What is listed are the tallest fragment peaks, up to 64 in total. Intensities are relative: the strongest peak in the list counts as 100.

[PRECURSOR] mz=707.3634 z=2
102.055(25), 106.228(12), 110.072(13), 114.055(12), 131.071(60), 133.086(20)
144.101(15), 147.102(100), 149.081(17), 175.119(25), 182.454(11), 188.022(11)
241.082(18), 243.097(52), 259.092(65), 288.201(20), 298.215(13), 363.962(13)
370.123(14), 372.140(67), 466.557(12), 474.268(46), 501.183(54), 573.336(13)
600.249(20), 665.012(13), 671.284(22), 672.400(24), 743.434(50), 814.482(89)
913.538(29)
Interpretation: (+42.01)-AEEEVAAVVGELR
Assignment confidence: near certain
Calculated mass: 1412.7147 Da; Backbone bonds with an ion: 11 of 12; Order taken from the database: G10-E11
Peak identities:
y1+: 175.119
y2+: 288.201
y4+: 474.268
y5+: 573.336
y6+: 672.400
y7+: 743.434
y8+: 814.482
y9+: 913.538
b1+: 114.055
b2+: 243.097
b3+: 372.140
b4+: 501.183
b5+: 600.249
b6+: 671.284
int. EE-H2O: 241.082
int. EE: 259.092
imm E: 102.055

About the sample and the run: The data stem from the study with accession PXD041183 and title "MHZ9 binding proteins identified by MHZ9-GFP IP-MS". Sample origin: Oryza sativa. Experimental condition: material: etiolated seedlings; treatment: ethylene; dose: 10 μL/L; time: 8 h ethylene, 2-day-old seedlings; extract: GFP-Trap immunoprecipitation. The protein sample was treated with trypsin for digestion. MS used: Q Exactive.